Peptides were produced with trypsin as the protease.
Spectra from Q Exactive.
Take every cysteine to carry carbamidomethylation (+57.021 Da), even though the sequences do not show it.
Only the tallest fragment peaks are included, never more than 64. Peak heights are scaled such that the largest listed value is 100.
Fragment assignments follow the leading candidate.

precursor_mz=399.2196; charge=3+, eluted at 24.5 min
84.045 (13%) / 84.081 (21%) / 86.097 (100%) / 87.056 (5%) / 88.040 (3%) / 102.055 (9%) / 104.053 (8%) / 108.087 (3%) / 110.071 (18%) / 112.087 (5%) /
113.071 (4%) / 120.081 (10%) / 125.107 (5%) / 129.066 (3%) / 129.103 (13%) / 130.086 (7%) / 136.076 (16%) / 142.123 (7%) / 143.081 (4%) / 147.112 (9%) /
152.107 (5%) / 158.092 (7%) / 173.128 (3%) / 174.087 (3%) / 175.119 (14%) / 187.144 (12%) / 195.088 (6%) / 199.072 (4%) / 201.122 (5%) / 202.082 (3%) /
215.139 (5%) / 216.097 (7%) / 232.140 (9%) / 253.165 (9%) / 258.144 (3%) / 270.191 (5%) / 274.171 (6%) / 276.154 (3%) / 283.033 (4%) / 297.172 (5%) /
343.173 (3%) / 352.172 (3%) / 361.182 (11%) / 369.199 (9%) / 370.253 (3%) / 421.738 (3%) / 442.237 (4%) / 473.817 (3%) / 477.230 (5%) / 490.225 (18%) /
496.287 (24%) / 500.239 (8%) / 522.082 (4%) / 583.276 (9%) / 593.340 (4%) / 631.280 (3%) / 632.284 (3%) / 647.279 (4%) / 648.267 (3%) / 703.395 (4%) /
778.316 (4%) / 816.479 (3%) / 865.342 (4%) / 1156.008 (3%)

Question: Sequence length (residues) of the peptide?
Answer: 10 amino acid residues.

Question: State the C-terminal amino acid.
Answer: R = arginine.

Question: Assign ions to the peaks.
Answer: 84.045 imm E-H2O, 86.097 imm L/I, 102.055 imm E, 112.087 imm R-NH3, 158.092 y1-NH3, 175.119 y1, 253.165 b2-NH3, 270.191 b2, 297.172 b5 2+, 343.173 y3-H2O, 361.182 y3, 490.225 y4, 496.287 b4, 593.340 b5

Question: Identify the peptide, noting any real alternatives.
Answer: IRPEPLEGER
Assignment confidence: 0.99
Close rivals: none

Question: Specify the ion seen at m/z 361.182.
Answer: Ion y3 is the peak at m/z 361.182: the last 3 residues (GER), charge 1+.

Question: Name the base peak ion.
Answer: At m/z 86.097 the ion is imm L/I, which denotes the immonium ion of leucine or isoleucine.